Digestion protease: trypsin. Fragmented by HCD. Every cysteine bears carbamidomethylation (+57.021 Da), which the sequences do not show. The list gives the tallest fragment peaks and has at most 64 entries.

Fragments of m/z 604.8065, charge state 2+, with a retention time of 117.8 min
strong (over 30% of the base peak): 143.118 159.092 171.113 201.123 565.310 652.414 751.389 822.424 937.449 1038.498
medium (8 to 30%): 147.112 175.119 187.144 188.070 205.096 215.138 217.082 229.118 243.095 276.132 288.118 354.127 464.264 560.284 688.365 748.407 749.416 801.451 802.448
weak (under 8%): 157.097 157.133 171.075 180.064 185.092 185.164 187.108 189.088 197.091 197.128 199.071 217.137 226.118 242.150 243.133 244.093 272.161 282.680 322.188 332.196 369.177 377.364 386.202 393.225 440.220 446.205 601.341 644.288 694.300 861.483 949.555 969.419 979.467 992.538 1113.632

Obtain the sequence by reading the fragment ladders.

The 2+ precursor at m/z 604.8065 corresponds to a neutral mass of 1207.598 Da.

In the y series, reading runs from the C-terminus and begins at water plus a proton (19.018):
y1 175.119: +156.101 = R
y2 322.188: +147.069 = F
y3 393.225: +71.037 = A
y4 464.264: +71.039 = A
y5 565.310: +101.046 = T
y6 751.389: +186.079 = W
y7 822.424: +71.035 = A
y8 937.449: +115.025 = D
y9 1038.498: +101.049 = T
Spacing between the final y ion and MH+: 170.11 = a mass that would fit A + V, or G + L/I

With a proton (1.007) as the starting point, the b ladder from the N-terminus reads:
b2 171.113: +170.106 = a mass that would fit A + V, or G + L/I
b3 272.161: +101.048 = T

These steps get as far as <gap 170.106>TDAWTAAFR, leaving the gaps open.

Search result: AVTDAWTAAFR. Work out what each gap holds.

AV accounts for the 170.106 gap (calc. 170.106).
Total: 1207.599 Da calculated, 1207.598 Da from the precursor.

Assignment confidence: 0.99
Assigned peaks:
* 143.118 = a2
* 159.092 = imm W
* 171.113 = b2
* 175.119 = y1
* 189.088 = int(TD-CO)
* 199.071 = int(TD-H2O)
* 201.123 = int(VT)
* 217.082 = int(TD)
* 272.161 = b3
* 288.118 = int(TDA)
* 322.188 = y2
* 369.177 = b4-H2O
* 393.225 = y3
* 464.264 = y4
* 560.284 = y10-H2O^2
* 565.310 = y5
* 751.389 = y6
* 822.424 = y7
* 937.449 = y8
* 1038.498 = y9